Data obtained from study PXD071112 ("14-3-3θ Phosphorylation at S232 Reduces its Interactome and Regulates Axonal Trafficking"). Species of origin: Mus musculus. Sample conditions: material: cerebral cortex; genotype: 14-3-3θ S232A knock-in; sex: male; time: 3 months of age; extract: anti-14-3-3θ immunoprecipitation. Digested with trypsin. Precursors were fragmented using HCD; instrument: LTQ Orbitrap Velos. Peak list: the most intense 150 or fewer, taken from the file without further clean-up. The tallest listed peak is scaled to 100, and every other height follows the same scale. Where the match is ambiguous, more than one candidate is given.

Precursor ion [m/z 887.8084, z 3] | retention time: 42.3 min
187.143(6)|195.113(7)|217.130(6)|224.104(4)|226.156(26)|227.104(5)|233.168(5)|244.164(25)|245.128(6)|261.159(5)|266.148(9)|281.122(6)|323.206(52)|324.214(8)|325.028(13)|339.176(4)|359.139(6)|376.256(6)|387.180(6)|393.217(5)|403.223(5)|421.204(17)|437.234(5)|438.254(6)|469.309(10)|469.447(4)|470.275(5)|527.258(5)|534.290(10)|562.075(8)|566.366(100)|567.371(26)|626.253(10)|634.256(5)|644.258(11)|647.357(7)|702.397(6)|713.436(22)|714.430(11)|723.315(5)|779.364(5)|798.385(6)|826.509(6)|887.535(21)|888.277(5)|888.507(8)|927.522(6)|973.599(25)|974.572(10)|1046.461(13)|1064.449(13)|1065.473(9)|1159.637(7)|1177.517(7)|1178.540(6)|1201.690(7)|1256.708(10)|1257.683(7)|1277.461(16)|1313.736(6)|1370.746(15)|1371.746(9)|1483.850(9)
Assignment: PC[+57.0215]PRC[+57.0215]PAPELLGGPSVFLFPPKPK
ID confidence: 90%
Other possibilities: none
Molecular formula: C124H193N31O30S2 | Monoisotopic mass: 2660.3971 Da | Error: +2.4 ppm | Bonds covered: 9 of 23 | Protein match: IgG3 (IGHG3, A0A4E9FT70) | Observed mass: 2660.403 Da
Ions assigned: 244.164 -> y2 | 469.309 -> y4 | 566.366 -> y5 | 713.436 -> y6 | 826.509 -> y7 | 973.599 -> y8 | 1313.736 -> y12 | 1483.850 -> y14 | 1065.473 -> b9 | 1178.540 -> b10 | 226.156 -> y2-H2O | 266.148 -> int PAP | 323.206 -> int PPK | 470.275 -> int FPPK | 567.371 -> y5 isotope